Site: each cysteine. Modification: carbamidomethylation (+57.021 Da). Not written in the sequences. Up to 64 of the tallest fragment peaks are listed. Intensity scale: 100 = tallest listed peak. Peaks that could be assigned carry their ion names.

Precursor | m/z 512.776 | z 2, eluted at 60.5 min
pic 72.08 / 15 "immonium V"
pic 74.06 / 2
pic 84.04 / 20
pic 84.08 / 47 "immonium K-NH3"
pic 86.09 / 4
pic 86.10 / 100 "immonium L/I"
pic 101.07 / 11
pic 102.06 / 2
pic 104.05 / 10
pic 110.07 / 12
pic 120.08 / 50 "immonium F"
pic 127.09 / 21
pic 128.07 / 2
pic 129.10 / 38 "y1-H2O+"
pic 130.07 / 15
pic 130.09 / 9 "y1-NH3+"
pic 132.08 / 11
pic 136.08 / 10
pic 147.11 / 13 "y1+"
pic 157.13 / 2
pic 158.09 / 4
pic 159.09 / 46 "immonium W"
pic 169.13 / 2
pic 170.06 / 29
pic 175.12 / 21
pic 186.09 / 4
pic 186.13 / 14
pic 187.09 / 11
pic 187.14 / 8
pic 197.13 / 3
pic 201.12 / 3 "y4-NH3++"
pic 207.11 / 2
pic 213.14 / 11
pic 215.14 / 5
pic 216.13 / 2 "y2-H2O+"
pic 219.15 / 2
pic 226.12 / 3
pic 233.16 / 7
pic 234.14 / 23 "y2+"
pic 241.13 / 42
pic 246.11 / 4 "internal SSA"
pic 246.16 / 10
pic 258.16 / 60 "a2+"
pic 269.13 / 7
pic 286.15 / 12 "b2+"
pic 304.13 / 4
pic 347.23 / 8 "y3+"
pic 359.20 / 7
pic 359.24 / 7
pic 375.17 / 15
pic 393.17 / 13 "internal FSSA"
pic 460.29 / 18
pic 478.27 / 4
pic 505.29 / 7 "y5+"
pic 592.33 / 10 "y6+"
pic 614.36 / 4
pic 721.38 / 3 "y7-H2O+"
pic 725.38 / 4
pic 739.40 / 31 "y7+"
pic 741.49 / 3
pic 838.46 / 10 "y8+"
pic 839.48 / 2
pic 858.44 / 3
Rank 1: WVFSSAISK, probability 0.99
Modified residues: none; Explained intensity: 57%; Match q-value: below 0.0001; Protein match: Maestro heat-like repeat-containing protein family member 1 (DPMN_177843, A0A9D4IM11); Location: 193-201; Observed mass: 1023.537 Da; Residues whose order the peaks leave open: S5-A6

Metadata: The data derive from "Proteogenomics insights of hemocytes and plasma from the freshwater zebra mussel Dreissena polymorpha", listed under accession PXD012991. The sample comes from Dreissena polymorpha. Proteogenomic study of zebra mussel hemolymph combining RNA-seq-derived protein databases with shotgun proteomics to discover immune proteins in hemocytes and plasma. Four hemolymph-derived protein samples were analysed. The proteins were cleaved with trypsin. Data acquired on Q Exactive.